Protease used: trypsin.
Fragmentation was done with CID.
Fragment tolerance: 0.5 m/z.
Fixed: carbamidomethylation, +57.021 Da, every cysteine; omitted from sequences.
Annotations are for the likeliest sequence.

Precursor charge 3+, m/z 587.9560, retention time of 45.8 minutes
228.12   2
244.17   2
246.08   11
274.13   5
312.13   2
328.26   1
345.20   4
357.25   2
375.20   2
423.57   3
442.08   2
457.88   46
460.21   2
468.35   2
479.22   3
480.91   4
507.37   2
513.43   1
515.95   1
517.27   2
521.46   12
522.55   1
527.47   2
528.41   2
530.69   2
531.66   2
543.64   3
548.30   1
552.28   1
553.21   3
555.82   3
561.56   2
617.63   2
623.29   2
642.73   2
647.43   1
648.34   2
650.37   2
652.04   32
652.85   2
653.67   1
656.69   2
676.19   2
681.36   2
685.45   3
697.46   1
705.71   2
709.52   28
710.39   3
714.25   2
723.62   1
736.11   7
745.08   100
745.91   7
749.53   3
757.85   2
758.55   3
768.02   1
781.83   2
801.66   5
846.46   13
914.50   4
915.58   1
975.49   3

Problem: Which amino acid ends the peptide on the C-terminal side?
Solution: Lysine [K].

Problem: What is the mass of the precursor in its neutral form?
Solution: (m/z − 1.00728) × 3 = 1760.846 Da.

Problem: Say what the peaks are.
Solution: 749.53 y7, 375.20 y7(2+), 480.91 y10(2+) +PGG, 652.04 y13(2+) +GRE, 709.52 y14(2+) +D, 745.08 y15(2+) +A, 801.66 y16(2+) +L, 274.13 b2 +CL, 345.20 b3 +A, 517.27 b5 +DG, 555.82 b11(2+), 846.46 y9-NH3, 246.08 a2

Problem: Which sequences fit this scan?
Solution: CLADGREPGGPSFTIGK
Reliability: 99%

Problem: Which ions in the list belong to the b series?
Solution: b2, b3, b5 and b11.